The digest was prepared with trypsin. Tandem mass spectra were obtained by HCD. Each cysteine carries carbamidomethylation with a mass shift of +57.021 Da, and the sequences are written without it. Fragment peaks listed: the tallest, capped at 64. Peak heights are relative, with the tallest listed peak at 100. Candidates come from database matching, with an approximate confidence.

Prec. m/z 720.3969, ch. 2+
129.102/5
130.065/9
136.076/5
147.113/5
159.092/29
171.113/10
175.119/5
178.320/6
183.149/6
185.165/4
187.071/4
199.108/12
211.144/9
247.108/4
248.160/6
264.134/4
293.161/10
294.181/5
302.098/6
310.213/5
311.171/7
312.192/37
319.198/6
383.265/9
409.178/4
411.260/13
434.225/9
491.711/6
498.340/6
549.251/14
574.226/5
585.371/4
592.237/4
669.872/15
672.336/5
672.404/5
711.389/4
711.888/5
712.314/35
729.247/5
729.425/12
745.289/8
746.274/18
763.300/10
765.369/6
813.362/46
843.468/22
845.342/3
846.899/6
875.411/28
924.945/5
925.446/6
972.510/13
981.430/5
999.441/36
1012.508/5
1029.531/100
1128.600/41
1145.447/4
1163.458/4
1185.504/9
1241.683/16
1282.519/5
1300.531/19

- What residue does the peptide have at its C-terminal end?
  Arginine, written R.

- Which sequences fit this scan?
  * TPLVGENGSSPLLR 0.99

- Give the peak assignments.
  a(2) = 171.113, y(1) = 175.119, int(PL-CO) = 183.149, int(GE) = 187.071, b(2) = 199.108, int(PL) = 211.144, b(3)-H2O = 294.181, int(PLV) = 310.213, b(3) = 312.192, a(4) = 383.265, b(4) = 411.260, y(4) = 498.340, y(5) = 585.371, y(13)^2 = 669.872, y(6) = 672.404, prec-H2O^2 = 711.389, prec-NH3^2 = 711.888, y(7) = 729.425, y(8) = 843.468, y(9) = 972.510, y(10)-NH3 = 1012.508, y(10) = 1029.531, y(11) = 1128.600, y(12) = 1241.683
Probable second peptide in the scan: QYANDNGVDGEWTYDDATK [z=3] - y(1) = 147.113, y(2) = 248.160, y(3) = 319.198, y(4) = 434.225, y(5) = 549.251, b(5) = 592.237, y(6) = 712.314, b(7) = 763.300, y(7) = 813.362, y(8) = 999.441, b(11) = 1163.458, y(10) = 1185.504, y(11) = 1300.531